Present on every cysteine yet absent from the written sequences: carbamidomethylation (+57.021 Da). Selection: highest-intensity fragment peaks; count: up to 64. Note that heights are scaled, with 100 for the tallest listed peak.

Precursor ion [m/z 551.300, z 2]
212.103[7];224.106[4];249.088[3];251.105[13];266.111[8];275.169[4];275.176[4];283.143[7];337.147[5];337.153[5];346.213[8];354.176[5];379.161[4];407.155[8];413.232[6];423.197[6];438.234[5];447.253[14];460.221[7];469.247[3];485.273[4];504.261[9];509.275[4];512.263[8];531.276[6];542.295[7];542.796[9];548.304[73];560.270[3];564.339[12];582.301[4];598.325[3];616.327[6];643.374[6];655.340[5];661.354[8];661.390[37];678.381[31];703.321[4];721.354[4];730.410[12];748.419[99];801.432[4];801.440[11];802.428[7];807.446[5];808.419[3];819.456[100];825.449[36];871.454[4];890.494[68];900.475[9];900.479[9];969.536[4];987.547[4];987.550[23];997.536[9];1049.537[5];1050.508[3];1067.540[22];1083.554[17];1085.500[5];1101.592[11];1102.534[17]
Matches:
1) NPAASITTAQK (0.99)
Theoretical neutral mass: 1100.5826 Da
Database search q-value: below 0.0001
Observed mass: 1100.585 Da
Order not fixed by the main ion series: Q10-K11
Labelled peaks: 212.103 (b2); 266.111 (b3-NH3); 275.169 (y2); 283.143 (b3); 337.153 (b4-NH3); 346.213 (y3); 354.176 (b4); 423.197 (b5-H2O); 447.253 (y4); 485.273 (y10-H2O 2+); 531.276 (y5-NH3); 542.295 (precursor-H2O 2+); 542.796 (precursor-H2O 2+ isotope); 548.304 (y5); 643.374 (y6-H2O); 655.340 (b7); 661.390 (y6); 730.410 (y7-H2O); 748.419 (y7); 801.440 (y8-H2O); 802.428 (y8-NH3); 819.456 (y8); 890.494 (y9); 969.536 (y10-H2O); 987.547 (y10); 1101.592 (precursor)

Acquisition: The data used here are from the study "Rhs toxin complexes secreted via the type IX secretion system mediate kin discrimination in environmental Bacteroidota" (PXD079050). Origin (species): Chryseobacterium nematophagum. The sample: material: culture supernatant (secreted proteins); genotype: wild type; time: overnight culture; extract: TCA precipitation. The enzyme used for digestion was trypsin. Mass spectrometer used: timsTOF HT.